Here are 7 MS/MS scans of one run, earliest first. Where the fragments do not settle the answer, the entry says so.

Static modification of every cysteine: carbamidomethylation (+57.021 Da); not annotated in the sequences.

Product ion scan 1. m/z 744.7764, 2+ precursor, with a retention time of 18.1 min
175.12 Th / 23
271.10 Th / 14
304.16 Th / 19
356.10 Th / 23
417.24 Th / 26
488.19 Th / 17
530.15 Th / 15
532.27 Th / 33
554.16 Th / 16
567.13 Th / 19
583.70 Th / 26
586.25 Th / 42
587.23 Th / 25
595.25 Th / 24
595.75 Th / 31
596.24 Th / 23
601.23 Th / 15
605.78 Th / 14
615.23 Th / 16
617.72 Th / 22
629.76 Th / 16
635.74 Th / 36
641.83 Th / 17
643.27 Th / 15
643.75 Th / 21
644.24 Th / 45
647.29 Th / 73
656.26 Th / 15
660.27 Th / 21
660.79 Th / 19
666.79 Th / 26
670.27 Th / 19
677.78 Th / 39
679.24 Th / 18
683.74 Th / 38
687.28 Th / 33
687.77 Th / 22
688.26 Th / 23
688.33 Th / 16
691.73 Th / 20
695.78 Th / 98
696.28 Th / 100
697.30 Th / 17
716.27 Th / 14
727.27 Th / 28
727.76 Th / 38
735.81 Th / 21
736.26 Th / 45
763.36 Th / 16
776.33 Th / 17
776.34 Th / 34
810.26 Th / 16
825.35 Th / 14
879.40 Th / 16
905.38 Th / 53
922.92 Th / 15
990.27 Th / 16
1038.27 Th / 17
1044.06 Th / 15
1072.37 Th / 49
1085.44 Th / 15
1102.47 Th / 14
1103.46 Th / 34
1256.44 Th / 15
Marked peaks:
mz,ion
175.12,y1
304.16,y2
417.24,y3
532.27,y4
647.29,y5
776.34,y6
905.38,y7
1072.37,y8
644.24,y10^2
1102.47,y9-98
595.25,y10-98^2
635.74,y10-17^2
679.24,y11-17^2
271.10,b3-18
615.23,b6-98
695.78,precursor-98^2
736.26,precursor-17^2
595.75,y10-98^2+i
696.28,precursor-98^2+i
Candidate sequences: {"NSSQS[+79.9663]EEDDIER": "90%", "NSS[+79.9663]QSEEDDIER": "5%"}
Share of listed intensity explained: 44%
Organism: Homo sapiens

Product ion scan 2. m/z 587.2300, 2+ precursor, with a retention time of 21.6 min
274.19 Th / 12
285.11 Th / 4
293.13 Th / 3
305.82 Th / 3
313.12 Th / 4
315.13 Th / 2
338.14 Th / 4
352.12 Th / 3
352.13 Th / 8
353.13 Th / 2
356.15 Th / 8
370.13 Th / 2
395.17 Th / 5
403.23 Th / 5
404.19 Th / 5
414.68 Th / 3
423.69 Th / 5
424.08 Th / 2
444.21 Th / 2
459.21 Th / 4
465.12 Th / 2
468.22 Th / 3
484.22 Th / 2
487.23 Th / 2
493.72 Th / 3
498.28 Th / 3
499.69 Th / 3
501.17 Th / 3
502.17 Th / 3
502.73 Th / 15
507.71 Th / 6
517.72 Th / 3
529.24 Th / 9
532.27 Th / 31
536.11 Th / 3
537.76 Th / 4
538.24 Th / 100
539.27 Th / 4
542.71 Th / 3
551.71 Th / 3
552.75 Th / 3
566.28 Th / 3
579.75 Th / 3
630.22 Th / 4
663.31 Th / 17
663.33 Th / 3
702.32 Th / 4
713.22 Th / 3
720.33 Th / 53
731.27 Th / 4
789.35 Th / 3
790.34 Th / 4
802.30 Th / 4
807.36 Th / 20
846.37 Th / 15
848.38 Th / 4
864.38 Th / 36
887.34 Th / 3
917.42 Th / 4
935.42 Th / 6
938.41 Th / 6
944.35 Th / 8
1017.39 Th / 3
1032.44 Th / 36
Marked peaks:
mz,ion
274.19,y2
403.23,y3
532.27,y4
663.31,y5
720.33,y6
807.36,y7
404.19,y7^2
864.38,y8
935.42,y9
468.22,y9^2
551.71,y10^2
702.32,y6-18
789.35,y7-18
790.34,y7-17
395.17,y7-18^2
846.37,y8-18
423.69,y8-18^2
917.42,y9-18
459.21,y9-18^2
502.73,y10-98^2
542.71,y10-18^2
356.15,b5-98
802.30,b9-98
538.24,precursor-98^2
Candidate sequences: {"AS[+79.9663]AGSGMEEVR": "99%"}
Share of listed intensity explained: 67%
Organism: Homo sapiens

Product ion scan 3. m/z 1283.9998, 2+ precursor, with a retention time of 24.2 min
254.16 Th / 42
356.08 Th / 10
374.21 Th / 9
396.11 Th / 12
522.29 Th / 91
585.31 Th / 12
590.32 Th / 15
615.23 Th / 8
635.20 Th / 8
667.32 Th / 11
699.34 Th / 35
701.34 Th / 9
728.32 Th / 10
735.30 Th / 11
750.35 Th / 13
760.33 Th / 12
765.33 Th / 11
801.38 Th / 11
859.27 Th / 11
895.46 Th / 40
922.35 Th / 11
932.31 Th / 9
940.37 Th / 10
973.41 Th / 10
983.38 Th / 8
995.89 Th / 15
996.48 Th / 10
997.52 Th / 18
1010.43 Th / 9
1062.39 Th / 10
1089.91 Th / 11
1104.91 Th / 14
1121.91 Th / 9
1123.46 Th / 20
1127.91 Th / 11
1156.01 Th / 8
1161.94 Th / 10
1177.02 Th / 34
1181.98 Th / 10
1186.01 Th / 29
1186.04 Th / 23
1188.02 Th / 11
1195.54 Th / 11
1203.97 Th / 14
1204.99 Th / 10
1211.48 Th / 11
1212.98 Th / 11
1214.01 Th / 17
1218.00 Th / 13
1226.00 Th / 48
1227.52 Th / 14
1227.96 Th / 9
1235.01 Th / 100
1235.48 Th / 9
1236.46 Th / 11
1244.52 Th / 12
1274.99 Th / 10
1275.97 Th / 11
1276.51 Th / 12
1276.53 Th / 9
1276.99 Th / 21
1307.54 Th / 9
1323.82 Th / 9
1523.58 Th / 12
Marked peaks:
mz,ion
590.32,y5
750.35,y6
1123.46,y9
254.16,b2
699.34,b6
895.46,b8
940.37,b16-98^2
1161.94,b20-98^2
1235.01,precursor-98^2
1274.99,precursor-18^2
Candidate sequences: {"RPTETNPVTS[+79.9663]NS[+79.9663]DEECNETVK": "45%", "RPTETNPVT[+79.9663]SNS[+79.9663]DEECNETVK": "30%", "RPTETNPVT[+79.9663]S[+79.9663]NSDEECNETVK": "20%"}
Organism: Homo sapiens

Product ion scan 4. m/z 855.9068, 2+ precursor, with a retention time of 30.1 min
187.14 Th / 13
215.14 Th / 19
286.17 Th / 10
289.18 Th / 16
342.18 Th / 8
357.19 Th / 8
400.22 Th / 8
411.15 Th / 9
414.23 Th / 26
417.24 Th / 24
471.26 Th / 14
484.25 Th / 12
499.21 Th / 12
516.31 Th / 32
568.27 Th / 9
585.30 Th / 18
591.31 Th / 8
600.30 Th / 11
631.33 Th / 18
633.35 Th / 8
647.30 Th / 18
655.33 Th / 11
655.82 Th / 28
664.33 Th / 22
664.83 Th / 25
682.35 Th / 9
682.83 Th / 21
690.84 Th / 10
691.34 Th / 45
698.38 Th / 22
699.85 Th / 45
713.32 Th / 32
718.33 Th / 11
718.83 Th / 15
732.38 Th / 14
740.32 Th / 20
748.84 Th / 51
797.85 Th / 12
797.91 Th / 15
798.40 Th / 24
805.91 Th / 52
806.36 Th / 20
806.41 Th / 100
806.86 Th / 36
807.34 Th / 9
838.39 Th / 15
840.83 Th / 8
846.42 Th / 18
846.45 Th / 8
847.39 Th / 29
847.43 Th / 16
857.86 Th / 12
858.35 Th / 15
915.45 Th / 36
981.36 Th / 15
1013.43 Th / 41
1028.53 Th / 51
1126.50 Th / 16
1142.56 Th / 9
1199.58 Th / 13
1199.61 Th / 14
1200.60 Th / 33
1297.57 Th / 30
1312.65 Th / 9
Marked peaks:
mz,ion
289.18,y3
417.24,y4
516.31,y5
631.33,y6
732.38,y7
846.45,y8
1013.43,y9
1126.50,y10
1297.57,y12
713.32,y13^2
748.84,y14^2
215.14,b2
286.17,b3
414.23,b4
471.26,b5
585.30,b6
698.38,b7
400.22,y4-17
915.45,y9-98
1028.53,y10-98
1142.56,y11-98
1199.61,y12-98
600.30,y12-98^2
664.33,y13-98^2
699.85,y14-98^2
740.32,y14-17^2
568.27,b6-17
187.14,a2
847.39,precursor-17^2
664.83,y13-98^2+i
Candidate sequences: {"TIAQGNLS[+79.9663]NTDVQAAK": "95%"}
Share of listed intensity explained: 51%
Organism: Homo sapiens

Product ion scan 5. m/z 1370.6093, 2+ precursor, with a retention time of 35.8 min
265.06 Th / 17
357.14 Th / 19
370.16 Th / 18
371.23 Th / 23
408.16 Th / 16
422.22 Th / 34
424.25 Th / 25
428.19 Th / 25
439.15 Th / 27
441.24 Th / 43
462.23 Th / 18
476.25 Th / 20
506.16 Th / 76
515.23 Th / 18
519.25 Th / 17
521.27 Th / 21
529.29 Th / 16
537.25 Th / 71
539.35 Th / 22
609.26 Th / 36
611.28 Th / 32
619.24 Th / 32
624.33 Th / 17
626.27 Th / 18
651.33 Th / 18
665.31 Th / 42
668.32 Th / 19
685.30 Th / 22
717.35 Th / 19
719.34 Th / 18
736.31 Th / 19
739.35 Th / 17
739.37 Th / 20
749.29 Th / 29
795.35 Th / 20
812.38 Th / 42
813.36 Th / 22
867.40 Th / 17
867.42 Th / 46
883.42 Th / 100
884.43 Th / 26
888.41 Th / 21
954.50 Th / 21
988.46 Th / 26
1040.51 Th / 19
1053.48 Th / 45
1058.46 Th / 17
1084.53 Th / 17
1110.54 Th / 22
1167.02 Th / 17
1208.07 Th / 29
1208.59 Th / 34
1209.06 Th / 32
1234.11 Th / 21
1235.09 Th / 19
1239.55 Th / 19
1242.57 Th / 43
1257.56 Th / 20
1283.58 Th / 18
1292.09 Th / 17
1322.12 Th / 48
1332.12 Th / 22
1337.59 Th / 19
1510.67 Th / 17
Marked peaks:
mz,ion
422.22,y4
537.25,y5
665.31,y6
812.38,y7
883.42,y8
1110.54,y10
717.35,y13^2
888.41,y17^2
1208.07,y23^2
519.25,y5-18
795.35,y7-17
1242.57,y24-18^2
506.16,b5-18
619.24,b6-18
668.32,b7-98
739.37,b8-98
867.42,b9-98
441.24,int. PTIE
Candidate sequences: {"S[+79.9663]ASPTIEAQGTSPAHDNIAFQDSTSK": "50%", "SAS[+79.9663]PTIEAQGTSPAHDNIAFQDSTSK": "40%"}
Organism: Homo sapiens

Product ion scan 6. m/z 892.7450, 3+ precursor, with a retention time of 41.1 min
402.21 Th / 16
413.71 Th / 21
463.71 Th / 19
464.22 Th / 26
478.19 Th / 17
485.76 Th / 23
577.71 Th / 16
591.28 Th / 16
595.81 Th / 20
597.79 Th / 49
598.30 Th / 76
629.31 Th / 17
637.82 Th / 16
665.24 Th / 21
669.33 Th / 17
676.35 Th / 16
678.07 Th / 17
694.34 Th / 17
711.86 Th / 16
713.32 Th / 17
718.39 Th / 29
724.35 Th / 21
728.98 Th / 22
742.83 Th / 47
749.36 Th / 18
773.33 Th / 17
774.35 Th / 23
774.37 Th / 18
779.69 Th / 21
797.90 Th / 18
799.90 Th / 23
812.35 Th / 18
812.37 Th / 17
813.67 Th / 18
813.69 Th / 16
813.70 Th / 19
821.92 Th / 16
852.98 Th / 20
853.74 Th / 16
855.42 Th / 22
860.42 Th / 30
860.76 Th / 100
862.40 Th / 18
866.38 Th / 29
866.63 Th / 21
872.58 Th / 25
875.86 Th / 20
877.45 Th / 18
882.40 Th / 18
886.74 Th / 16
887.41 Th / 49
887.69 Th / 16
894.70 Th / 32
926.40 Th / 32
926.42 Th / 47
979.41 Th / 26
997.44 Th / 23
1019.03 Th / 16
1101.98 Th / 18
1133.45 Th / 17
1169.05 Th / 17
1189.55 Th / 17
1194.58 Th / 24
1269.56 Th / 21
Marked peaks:
mz,ion
926.42,y8
463.71,y8^2
997.44,y9
591.28,y11^2
812.37,y23^3
812.35,y7-17
1169.05,y23-98^2
886.74,precursor-18^3
Candidate sequences: {"LKPSASFGS[+79.9663]PVQSEALAPDSMSHPR": "25%", "LKPSASFGSPVQS[+79.9663]EALAPDSMSHPR": "15%", "LKPSAS[+79.9663]FGSPVQSEALAPDSMSHPR": "10%", "LKPS[+79.9663]ASFGSPVQSEALAPDSMSHPR": "10%"}

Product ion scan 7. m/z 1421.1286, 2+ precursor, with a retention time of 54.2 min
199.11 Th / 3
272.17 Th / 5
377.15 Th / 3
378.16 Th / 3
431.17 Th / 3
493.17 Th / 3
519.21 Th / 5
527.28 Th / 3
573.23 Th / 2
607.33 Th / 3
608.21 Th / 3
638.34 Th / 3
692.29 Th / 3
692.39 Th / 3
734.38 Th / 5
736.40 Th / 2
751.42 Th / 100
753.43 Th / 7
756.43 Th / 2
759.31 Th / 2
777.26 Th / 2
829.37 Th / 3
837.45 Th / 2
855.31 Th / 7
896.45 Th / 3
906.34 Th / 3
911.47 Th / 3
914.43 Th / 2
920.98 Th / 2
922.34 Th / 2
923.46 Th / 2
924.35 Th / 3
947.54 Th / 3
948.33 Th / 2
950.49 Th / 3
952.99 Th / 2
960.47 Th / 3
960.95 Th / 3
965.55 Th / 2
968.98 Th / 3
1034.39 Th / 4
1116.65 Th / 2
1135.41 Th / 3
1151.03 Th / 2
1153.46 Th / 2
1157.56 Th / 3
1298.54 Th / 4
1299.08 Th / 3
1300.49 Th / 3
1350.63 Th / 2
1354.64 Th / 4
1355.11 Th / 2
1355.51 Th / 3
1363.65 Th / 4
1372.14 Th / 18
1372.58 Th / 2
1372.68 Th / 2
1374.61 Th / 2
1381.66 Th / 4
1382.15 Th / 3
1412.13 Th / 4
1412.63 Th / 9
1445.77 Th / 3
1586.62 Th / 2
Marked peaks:
mz,ion
272.17,y2
751.42,y6
960.47,y16^2
1299.08,y22^2
431.17,b4
692.29,b6
922.34,b8
1586.62,b14
914.43,y7-18
947.54,y8-98
911.47,y16-98^2
968.98,y17-98^2
1372.14,precursor-98^2
1412.13,precursor-18^2
1412.63,precursor-17^2
Candidate sequences: {"EDVSNFDDEFTSEAPILT[+79.9663]PPREPR": "80%", "EDVSNFDDEFT[+79.9663]SEAPILTPPREPR": "5%"}
Organism: Homo sapiens

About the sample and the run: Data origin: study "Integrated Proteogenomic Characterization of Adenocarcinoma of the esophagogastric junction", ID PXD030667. Sample organism: Homo sapiens. The proteins had been digested by trypsin. The instrument used was autoflex.